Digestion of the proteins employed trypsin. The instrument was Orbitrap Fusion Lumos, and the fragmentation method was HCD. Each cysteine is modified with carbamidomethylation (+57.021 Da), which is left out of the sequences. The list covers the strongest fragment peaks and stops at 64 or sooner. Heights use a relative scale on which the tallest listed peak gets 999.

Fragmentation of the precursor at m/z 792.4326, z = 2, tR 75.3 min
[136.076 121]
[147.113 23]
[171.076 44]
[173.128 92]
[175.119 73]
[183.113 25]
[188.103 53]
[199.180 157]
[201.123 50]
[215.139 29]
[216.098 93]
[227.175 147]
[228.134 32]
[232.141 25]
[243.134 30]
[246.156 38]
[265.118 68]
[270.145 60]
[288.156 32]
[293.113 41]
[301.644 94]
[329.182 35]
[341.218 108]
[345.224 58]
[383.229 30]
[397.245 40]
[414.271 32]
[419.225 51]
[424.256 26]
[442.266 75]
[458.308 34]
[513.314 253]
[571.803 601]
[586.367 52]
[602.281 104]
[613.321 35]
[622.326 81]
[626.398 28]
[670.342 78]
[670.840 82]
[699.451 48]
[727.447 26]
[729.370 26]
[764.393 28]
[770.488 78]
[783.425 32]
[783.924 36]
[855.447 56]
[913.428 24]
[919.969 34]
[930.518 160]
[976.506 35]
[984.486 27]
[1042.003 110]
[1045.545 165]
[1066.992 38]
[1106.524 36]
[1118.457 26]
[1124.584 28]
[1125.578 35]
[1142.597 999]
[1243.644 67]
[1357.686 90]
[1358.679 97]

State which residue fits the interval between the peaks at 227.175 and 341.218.
The residue matching the gap of 114.043 is asparagine (N), residue mass 114.043.

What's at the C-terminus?
The residue is arginine (R).

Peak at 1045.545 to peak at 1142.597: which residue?
The gap is 97.052, which matches proline (P), residue mass 97.053.

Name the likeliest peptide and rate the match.
ILNTPN(deam)CALQIVAR
Match confidence: very high, 99%
Lower-ranked matches: -

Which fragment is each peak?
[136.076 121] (?)
[147.113 23] (?)
[171.076 44] (?)
[173.128 92] (?)
[175.119 73] (y1)
[183.113 25] (?)
[188.103 53] (internal-NT-CO)
[199.180 157] (a2)
[201.123 50] (?)
[215.139 29] (?)
[216.098 93] (internal-NT)
[227.175 147] (b2)
[228.134 32] (internal-LN)
[232.141 25] (?)
[243.134 30] (?)
[246.156 38] (y2)
[265.118 68] (?)
[270.145 60] (?)
[288.156 32] (?)
[293.113 41] (?)
[301.644 94] (?)
[329.182 35] (internal-LNT)
[341.218 108] (b3)
[345.224 58] (y3)
[383.229 30] (?)
[397.245 40] (?)
[414.271 32] (a4)
[419.225 51] (?)
[424.256 26] (b4-H2O)
[442.266 75] (b4)
[458.308 34] (y4)
[513.314 253] (?)
[571.803 601] (y10 2+)
[586.367 52] (y5)
[602.281 104] (?)
[613.321 35] (y11-H2O 2+)
[622.326 81] (y11 2+)
[626.398 28] (?)
[670.342 78] (y12-H2O 2+)
[670.840 82] (y12-NH3 2+)
[699.451 48] (y6)
[727.447 26] (?)
[729.370 26] (?)
[764.393 28] (?)
[770.488 78] (y7)
[783.425 32] (precursor-H2O 2+)
[783.924 36] (precursor-NH3 2+)
[855.447 56] (?)
[913.428 24] (?)
[919.969 34] (?)
[930.518 160] (y8)
[976.506 35] (?)
[984.486 27] (?)
[1042.003 110] (?)
[1045.545 165] (y9)
[1066.992 38] (?)
[1106.524 36] (?)
[1118.457 26] (?)
[1124.584 28] (?)
[1125.578 35] (y10-NH3)
[1142.597 999] (y10)
[1243.644 67] (y11)
[1357.686 90] (y12)
[1358.679 97] (y12 M+1)

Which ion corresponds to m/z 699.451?
For m/z 699.451, the assignment is y6: the last 6 residues (LQIVAR), charge 1+.

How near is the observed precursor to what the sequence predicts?
A theoretical m/z of 792.4323 puts the error at +0.3 ppm.

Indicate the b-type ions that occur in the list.
b2, b3 and b4.